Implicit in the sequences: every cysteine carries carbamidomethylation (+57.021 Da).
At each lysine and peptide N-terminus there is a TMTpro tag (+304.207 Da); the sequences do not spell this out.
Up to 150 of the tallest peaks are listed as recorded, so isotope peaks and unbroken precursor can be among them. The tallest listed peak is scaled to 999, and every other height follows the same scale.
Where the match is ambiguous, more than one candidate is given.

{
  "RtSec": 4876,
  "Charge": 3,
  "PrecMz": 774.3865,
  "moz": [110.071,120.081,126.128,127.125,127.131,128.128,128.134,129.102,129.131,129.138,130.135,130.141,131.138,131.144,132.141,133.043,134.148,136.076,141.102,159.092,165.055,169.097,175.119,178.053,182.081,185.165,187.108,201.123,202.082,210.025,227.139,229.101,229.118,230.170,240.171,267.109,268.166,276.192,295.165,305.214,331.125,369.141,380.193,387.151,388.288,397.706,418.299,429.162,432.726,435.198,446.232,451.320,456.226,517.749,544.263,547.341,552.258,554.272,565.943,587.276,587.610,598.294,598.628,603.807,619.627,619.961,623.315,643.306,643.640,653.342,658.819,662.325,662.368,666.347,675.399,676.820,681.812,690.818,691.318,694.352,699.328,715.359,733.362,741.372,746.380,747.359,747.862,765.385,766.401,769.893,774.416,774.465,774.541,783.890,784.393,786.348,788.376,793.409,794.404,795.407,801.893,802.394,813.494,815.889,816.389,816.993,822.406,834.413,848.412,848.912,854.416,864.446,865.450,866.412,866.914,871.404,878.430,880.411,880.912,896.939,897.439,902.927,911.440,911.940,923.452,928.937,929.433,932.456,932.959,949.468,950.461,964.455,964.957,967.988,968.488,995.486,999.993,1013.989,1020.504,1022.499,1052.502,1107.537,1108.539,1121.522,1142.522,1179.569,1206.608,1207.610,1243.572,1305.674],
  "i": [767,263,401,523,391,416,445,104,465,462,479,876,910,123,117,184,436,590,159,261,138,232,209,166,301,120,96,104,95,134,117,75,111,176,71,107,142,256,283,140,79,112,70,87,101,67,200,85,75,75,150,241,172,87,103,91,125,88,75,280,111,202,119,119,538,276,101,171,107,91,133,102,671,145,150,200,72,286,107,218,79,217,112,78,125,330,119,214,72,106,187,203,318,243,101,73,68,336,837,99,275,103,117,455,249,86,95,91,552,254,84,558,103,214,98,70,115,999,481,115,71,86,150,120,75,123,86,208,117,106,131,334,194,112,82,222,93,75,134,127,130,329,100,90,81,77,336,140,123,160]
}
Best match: IEDMAMM[Oxidation]THLHEPAVLY
Chance of being right: 0.98
Next best: none found
Modified residues: oxidation on M7; Mass error: +6.5 ppm; Bond coverage: 16 of 16; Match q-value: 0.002; Precursor neutral mass: 2320.138 Da; Specificity: one end was not made by the enzyme; Stretches of unproven order: none
Fragment matches:
y1 +Y	182.081
y2 +L	295.165
b1 +I	418.299
b2 +E	547.341
b3 +D	662.368
b4 +M	793.409
b5 +A	864.446
b6 +M	995.486
b7 +M[Oxidation]	1142.522
b8 +T	1243.572
b9++ +H	690.818
b10++ +L	747.359
b11++ +H	815.889
b12++ +E	880.411
b13++ +P	928.937
b14++ +A	964.455
b15++ +V	1013.989
b8-CH4SO	1179.569
b9-H2O++	681.812
b12-H2O++	871.404
internal PAV	268.166
internal LHE	380.193
internal HEPA	435.198
immonium H	110.071
immonium Y	136.076
whole tag	305.214
reporter ion	126.128
reporter ion	127.125
reporter ion	127.131
reporter ion	128.128
reporter ion	128.134
reporter ion	129.131
reporter ion	129.138
reporter ion	130.135
reporter ion	130.141
reporter ion	131.138
reporter ion	131.144
reporter ion	132.141
reporter ion	134.148
b9++ isotope	691.318
b10++ isotope	747.862
b11++ isotope	816.389
b5 isotope	865.450
b12++ isotope	880.912
b13++ isotope	929.433
b14++ isotope	964.957

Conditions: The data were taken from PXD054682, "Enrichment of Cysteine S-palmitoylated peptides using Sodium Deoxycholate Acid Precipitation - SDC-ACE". Species in the dataset: Acyrthosiphon pisum and Mus musculus. Experimental condition: material: tissue membrane protein fraction (pooled TMT mix of six tissues); tmt channels: kidney, heart, brain, liver, brown adipose tissue, white adipose tissue (2 replicates each), tissue mixture; extract: SDC-ACE enriched de-palmitoylated peptides; method: TMTpro labelling, high pH RP fractionation, Orbitrap Exploris 480, HCD; fraction: high pH fraction 04. Peptides were produced with trypsin as the protease. The fragmentation method was HCD.